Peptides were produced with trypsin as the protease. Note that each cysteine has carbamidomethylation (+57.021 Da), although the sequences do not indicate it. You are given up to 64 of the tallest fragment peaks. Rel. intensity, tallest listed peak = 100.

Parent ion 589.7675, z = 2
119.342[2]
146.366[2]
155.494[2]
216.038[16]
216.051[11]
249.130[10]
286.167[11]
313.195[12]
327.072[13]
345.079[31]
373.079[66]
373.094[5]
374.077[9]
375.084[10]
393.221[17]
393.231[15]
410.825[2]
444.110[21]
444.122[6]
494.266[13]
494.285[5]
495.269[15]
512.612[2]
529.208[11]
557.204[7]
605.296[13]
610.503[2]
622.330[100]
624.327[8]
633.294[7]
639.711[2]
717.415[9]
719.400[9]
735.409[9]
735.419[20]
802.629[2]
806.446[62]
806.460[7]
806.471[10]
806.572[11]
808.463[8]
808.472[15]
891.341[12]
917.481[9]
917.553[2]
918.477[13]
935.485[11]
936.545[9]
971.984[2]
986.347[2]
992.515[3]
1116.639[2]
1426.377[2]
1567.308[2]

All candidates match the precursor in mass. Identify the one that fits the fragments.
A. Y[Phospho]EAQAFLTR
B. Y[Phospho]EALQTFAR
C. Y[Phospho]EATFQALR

The answer is Y[Phospho]EALQTFAR, option B. Matched b and y fragment ions: 5 for A, 9 for B and 6 for C.

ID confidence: 0.99
Explained peaks: a1 216.038, a2 345.079, b2 373.079, y3 393.221, b3 444.122, y4 494.266, a4 529.208, b4 557.204, y5-NH3 605.296, y5 622.330, y6-H2O 717.415, y6 735.419, y7 806.446, y8-H2O 917.481, y8-NH3 918.477, y8 935.485